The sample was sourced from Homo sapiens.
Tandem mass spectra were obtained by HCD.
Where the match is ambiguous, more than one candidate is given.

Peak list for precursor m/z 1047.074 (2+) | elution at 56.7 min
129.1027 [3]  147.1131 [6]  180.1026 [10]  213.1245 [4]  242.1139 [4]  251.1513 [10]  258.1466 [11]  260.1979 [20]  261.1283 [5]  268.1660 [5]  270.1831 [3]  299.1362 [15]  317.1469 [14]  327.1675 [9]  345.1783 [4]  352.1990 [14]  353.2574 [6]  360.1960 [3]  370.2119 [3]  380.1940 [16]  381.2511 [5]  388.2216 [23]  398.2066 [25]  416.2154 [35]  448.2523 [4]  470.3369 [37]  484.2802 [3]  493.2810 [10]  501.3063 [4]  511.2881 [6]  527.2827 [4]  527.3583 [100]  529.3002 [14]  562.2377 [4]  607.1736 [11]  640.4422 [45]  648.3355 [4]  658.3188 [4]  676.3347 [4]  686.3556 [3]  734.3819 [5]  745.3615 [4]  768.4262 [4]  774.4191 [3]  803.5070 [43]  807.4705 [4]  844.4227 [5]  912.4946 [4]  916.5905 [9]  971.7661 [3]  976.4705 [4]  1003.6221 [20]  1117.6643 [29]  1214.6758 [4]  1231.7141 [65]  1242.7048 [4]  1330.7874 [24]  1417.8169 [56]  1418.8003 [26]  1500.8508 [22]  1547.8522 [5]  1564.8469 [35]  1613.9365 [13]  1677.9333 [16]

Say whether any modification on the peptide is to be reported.
Yes, the peptide is modified: oxidation on M7.

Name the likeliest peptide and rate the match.
ASTGVIM[+15.9949]SVNNSLYLGPILK [99%]

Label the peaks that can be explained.
147.1131 [y1], 260.1979 [y2], 470.3369 [y4], 527.3583 [y5], 640.4422 [y6], 803.5070 [y7], 916.5905 [y8], 1003.6221 [y9], 1117.6643 [y10], 1231.7141 [y11], 1330.7874 [y12], 1417.8169 [y13], 1564.8469 [y14], 1677.9333 [y15], 317.1469 [b4], 416.2154 [b5], 529.3002 [b6], 676.3347 [b7], 129.1027 [y1-H2O], 1214.6758 [y11-NH3], 1500.8508 [y14-CH4SO], 774.4191 [y14-NH3++], 1613.9365 [y15-CH4SO], 242.1139 [b3-H2O], 299.1362 [b4-H2O], 398.2066 [b5-H2O], 511.2881 [b6-H2O], 745.3615 [b8-H2O], 844.4227 [b9-H2O], 388.2216 [a5], 501.3063 [a6], 258.1466 [TGV internal], 261.1283 [IM[+15.9949] internal], 268.1660 [LGP internal], 270.1831 [GVI internal], 345.1783 [STGV internal], 360.1960 [VIM[+15.9949] internal], 381.2511 [LGPI internal]